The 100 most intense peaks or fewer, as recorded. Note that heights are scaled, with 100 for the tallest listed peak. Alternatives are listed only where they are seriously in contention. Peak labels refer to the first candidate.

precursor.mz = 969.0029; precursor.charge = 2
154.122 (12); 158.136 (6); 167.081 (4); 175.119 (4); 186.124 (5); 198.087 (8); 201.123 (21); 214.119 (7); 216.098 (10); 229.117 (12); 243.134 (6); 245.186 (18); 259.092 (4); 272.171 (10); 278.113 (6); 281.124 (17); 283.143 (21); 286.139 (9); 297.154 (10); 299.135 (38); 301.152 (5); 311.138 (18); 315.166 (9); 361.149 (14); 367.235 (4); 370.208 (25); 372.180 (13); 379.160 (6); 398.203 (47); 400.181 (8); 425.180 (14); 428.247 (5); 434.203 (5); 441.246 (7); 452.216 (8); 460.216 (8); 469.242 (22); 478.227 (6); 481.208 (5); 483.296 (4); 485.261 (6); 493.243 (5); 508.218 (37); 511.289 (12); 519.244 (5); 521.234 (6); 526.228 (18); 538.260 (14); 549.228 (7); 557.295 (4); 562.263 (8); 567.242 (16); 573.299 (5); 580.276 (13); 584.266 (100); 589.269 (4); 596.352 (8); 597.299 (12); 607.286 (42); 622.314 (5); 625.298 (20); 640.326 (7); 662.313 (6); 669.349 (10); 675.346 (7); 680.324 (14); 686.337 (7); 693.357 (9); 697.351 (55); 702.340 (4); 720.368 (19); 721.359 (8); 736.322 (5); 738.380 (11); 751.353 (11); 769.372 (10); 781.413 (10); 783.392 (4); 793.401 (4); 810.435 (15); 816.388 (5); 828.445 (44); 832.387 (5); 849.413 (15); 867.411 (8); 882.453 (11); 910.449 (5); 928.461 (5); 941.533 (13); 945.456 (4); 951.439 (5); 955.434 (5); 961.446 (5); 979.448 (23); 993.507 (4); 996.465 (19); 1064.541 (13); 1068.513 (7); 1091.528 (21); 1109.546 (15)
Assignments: 245.186: y2 +LI, 828.445: y8, 941.533: y9 +L, 311.138: b2 +FY, 425.180: b3 +N, 526.228: b4 +T, 625.298: b5 +V, 738.380: b6 +I, 996.465: b8 +EE, 1109.546: b9 +L, 810.435: y8-H2O, 508.218: b4-H2O, 607.286: b5-H2O, 720.368: b6-H2O, 721.359: b6-NH3, 849.413: b7-H2O, 979.448: b8-NH3, 1091.528: b9-H2O, 283.143: a2, 597.299: a5, 281.124: internal PSN-H2O, 286.139: internal VAD, 297.154: internal NTV-H2O, 299.135: internal PSN, 301.152: internal SNV, 315.166: internal NTV, 361.149: internal YNT-H2O, 379.160: internal YNT, 398.203: internal PSNV, 400.181: internal NVAD, 428.247: internal NTVI, 469.242: internal PSNVA, 478.227: internal YNTV, 485.261: internal IEEL, 584.266: internal PSNVAD
Assignment: FYNTVIEELPSNVADLI
Assignment confidence: near certain
Next best: none
Theoretical neutral mass: 1935.9830 Da
Mass error: +4.3 ppm
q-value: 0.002
Protein's organism: Chlamydomonas reinhardtii
Order taken from the database: F1-Y2, P10-D15

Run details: Species: Chlamydomonas reinhardtii. Protein digestion was performed with trypsin. The experiment used Q Exactive HF as its mass spectrometer.